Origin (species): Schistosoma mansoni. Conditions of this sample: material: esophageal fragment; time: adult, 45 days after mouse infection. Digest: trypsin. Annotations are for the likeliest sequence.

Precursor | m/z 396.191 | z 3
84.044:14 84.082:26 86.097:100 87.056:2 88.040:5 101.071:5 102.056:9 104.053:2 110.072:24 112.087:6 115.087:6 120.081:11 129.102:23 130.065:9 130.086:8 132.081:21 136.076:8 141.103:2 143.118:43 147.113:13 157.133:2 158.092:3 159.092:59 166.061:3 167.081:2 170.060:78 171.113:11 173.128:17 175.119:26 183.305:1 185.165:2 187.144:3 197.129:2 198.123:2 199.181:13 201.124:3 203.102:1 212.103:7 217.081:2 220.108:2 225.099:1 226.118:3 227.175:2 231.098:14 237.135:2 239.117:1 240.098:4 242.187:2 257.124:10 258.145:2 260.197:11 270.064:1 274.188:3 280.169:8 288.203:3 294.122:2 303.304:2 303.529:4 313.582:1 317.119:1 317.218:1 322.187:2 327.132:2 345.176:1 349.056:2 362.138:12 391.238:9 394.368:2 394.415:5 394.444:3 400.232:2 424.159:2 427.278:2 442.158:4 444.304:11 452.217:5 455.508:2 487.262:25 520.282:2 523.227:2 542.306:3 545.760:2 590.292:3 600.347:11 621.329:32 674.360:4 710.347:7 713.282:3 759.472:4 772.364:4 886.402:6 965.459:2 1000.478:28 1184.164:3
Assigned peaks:
175.119	y1 +R
288.203	y2 +I
444.304	y3 +R
280.169	y4²⁺ +D
674.360	y5 +D
452.217	y7²⁺ +ND
1000.478	y8 +P
158.092	y1-NH3
427.278	y3-NH3
542.306	y4-NH3
772.364	y6-NH3
886.402	y7-NH3
327.132	int. PND
442.158	int. PNDD
713.282	int. PNDDDR
86.097	imm. L/I
87.056	imm. N
88.040	imm. D
112.087	imm. R-NH3
159.092	imm. W
Possible peptides:
1. WPNDDDRIR	99%
Mods: none
Backbone bonds with an ion: 7 of 8
Protein match: Alpha-1,4 glucan phosphorylase (A0A3Q0KNL7)
Species: Schistosoma mansoni
Precursor neutral mass: 1185.551 Da
Residues the ladder does not order: N3-D4